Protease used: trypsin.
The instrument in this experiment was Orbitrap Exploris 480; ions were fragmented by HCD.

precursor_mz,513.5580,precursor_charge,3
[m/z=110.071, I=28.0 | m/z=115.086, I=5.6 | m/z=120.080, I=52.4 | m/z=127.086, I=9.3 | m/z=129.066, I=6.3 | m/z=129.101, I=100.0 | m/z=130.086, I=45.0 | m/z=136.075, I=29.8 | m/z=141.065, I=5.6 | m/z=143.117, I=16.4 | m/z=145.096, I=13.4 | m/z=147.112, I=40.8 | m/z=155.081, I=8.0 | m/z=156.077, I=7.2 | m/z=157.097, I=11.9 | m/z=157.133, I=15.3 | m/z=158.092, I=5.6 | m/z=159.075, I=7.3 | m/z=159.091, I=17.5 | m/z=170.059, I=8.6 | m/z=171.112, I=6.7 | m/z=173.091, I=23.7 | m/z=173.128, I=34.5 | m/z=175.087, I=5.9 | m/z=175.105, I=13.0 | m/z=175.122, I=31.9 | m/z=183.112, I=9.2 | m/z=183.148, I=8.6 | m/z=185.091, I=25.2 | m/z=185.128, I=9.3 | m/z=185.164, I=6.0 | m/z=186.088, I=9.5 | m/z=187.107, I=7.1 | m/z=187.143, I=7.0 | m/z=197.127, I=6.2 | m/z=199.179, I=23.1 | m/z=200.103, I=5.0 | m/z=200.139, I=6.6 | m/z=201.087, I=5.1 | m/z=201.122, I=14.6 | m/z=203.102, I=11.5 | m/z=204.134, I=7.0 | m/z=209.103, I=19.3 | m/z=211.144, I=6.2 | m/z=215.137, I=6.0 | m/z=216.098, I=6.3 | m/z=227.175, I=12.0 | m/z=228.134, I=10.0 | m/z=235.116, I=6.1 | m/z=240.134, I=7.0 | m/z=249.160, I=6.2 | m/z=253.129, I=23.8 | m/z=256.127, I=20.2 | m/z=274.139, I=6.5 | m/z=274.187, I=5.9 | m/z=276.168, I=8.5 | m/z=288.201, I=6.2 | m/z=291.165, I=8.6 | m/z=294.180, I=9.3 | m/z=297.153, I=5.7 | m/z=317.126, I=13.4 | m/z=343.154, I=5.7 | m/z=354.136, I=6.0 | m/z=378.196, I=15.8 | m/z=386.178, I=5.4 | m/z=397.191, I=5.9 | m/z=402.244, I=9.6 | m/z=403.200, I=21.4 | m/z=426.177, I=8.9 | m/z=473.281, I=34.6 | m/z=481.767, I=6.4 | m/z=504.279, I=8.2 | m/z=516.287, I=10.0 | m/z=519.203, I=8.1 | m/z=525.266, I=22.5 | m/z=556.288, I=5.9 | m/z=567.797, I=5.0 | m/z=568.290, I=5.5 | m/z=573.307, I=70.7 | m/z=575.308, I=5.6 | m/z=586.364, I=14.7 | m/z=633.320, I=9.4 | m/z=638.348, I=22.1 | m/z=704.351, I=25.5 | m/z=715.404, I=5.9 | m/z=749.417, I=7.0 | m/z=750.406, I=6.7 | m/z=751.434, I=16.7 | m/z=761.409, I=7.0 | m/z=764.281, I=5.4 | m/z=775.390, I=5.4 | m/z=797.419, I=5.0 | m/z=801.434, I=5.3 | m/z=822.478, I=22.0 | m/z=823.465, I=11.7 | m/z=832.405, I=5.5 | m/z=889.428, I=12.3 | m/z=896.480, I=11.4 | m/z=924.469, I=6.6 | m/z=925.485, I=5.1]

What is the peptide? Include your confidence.
MGQMAMGGAMGINNR (prob. 0.99)

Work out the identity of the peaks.
y1-17: 158.09
b3: 317.13
y3-17: 386.18
y3: 403.20
y4: 516.29
b5: 519.20
y5: 573.31
y6: 704.35
b8: 764.28
y7: 775.39
y8: 832.41
y9: 889.43
Likely interfering peptide: AEWQVYKEEISR, charge 3, m/z 513.26; its peaks: b2 201.09, y4 504.28, y5 633.32, y6 761.41, y7 924.47